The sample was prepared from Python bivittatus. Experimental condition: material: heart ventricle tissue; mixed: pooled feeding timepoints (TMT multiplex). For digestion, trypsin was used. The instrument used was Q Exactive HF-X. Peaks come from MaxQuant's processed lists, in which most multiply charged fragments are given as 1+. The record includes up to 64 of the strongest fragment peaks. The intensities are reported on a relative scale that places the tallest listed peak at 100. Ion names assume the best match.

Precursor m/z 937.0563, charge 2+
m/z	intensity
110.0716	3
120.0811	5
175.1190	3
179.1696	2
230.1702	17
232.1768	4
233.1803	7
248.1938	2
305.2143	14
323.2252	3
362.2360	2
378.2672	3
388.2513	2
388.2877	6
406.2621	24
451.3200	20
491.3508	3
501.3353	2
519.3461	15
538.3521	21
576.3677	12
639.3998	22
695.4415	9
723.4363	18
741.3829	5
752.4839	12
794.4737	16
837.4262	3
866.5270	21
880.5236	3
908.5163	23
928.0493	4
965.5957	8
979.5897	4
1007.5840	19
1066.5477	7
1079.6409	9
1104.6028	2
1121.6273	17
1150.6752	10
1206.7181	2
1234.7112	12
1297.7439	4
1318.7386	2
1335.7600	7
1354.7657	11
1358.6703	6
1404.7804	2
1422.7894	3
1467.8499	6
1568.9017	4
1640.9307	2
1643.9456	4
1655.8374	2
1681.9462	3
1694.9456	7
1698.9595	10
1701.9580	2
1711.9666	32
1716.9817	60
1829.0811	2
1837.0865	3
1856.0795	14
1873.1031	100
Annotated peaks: y1 (451.3200), y2 (538.3521), y3 (639.3998), y4 (752.4839), y5 (866.5270), y6 (965.5957), y7 (1079.6409), y8 (1150.6752), y9 (1297.7439), y10 (1354.7657), y11 (1467.8499), b1 (406.2621), b2 (519.3461), b3 (576.3677), b4 (723.4363), b5 (794.4737), b6 (908.5163), b7 (1007.5840), b8 (1121.6273), b9 (1234.7112), b10 (1335.7600), b11 (1422.7894), b2-H2O (501.3353), b8-NH3 (1104.6028), b10-NH3 (1318.7386), b11-H2O (1404.7804), a1 (378.2672), a2 (491.3508), a4 (695.4415), a6 (880.5236), a7 (979.5897), a9 (1206.7181), precursor-H2O 2+ (928.0493), precursor (1873.1031), imm. F (120.0811), intact tag (305.2143)
Possible peptides:
1. [+304.2071]-TLGFANVNLTSK[+304.2071]	0.99
Chemical formula: C72[13C]14H143N17[15N]4O24
Calculated mass: 1872.0966 Da
Precursor mass error: +0.8 ppm
Intensity explained: 68%
Cleavages seen: 11 of 11
From protein: Acyl-coenzyme A thioesterase 13 (ACOT13, A0A9F2N9X8)
Location: 113-124
Organism: Python bivittatus
Neutral mass: 1872.098 Da
Residues whose order the peaks leave open: none